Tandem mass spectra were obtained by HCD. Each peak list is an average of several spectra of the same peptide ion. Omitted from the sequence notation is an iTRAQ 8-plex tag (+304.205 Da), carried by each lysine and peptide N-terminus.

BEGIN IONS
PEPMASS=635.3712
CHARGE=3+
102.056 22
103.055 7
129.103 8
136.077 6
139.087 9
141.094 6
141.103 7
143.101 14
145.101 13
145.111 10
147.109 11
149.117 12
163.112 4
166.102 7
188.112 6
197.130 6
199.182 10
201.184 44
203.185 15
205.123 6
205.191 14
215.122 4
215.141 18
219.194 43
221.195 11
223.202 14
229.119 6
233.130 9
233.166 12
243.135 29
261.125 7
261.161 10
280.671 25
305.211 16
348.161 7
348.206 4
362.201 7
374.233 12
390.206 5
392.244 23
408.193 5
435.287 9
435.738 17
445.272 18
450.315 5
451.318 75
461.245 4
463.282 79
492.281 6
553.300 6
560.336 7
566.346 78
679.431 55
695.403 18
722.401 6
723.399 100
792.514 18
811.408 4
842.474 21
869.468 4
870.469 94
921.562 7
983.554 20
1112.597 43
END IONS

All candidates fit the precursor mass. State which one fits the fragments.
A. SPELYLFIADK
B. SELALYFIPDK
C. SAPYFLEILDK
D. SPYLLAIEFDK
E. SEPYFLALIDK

Choice C (SAPYFLEILDK).

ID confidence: very high
Ions assigned:
102.06  E immonium
136.08  Y immonium
215.14  LE-CO internal
229.12  LD internal
233.13  PY-CO internal
233.17  FL-CO internal
243.14  LE internal
261.13  PY internal
261.16  FL internal
305.21  cleaved tag
390.21  FLE internal
392.24  b1+
408.19  PYF internal
435.29  a2+
445.27  b2-H2O+
451.32  y1+
463.28  b2+
560.34  b3+
566.35  y2+
679.43  y3+
695.40  a4+
723.40  b4+
792.51  y4+
842.47  a5+
870.47  b5+
921.56  y5+
983.55  b6+
1112.60  b7+